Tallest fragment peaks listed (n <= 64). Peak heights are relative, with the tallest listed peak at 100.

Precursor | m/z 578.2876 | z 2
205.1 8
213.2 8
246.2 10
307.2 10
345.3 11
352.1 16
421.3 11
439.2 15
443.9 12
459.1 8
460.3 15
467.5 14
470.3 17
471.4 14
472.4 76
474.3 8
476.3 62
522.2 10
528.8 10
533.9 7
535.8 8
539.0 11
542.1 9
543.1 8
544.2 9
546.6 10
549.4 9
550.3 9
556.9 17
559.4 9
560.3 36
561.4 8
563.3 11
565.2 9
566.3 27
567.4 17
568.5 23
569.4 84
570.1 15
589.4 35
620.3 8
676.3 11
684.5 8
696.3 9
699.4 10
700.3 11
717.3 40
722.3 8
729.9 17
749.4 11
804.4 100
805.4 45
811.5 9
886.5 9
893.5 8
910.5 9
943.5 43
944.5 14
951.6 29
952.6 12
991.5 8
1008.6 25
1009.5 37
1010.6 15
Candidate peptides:
#1 FGFSQEDVVK	99%
PTMs: none; Elemental formula: C53H78N12O17; Calculated monoisotopic mass: 1154.5608 Da; Mass error: -0.1 ppm; Matched intensity: 53%; Protein: Enoyl reductase (ER) domain-containing protein (KP509_12G095400, A0A8T2TLK0); Location: 376-385; Organism: Ceratopteris richardii; Neutral mass: 1154.561 Da
Ion assignments:
205.1 8 b2
213.2 8 ?
246.2 10 y2
307.2 10 ?
345.3 11 y3
352.1 16 b3
421.3 11 b4-H2O
439.2 15 b4
443.9 12 ?
459.1 8 ?
460.3 15 y4
467.5 14 ?
470.3 17 ?
471.4 14 ?
472.4 76 ?
474.3 8 ?
476.3 62 y8^2
522.2 10 ?
528.8 10 ?
533.9 7 ?
535.8 8 ?
539.0 11 ?
542.1 9 ?
543.1 8 ?
544.2 9 ?
546.6 10 ?
549.4 9 ?
550.3 9 ?
556.9 17 ?
559.4 9 ?
560.3 36 ?
561.4 8 ?
563.3 11 ?
565.2 9 ?
566.3 27 ?
567.4 17 ?
568.5 23 ?
569.4 84 precursor-H2O^2
570.1 15 ?
589.4 35 y5
620.3 8 ?
676.3 11 ?
684.5 8 ?
696.3 9 b6
699.4 10 y6-H2O
700.3 11 y6-NH3
717.3 40 y6
722.3 8 ?
729.9 17 ?
749.4 11 ?
804.4 100 y7
805.4 45 y7+i
811.5 9 b7
886.5 9 ?
893.5 8 b8-NH3
910.5 9 b8
943.5 43 ?
944.5 14 ?
951.6 29 y8
952.6 12 y8+i
991.5 8 b9-H2O or y9-NH3
1008.6 25 y9
1009.5 37 b9
1010.6 15 b9+i

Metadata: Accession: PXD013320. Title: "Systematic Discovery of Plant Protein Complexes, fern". The material is from Ceratopteris richardii. Recorded for this sample: run type: fraction series; material: frond extract; extract: native extract, size exclusion chromatography. The digesting enzyme was trypsin. Instrument: Orbitrap Fusion. Expect fragment mass errors of up to 0.5 m/z.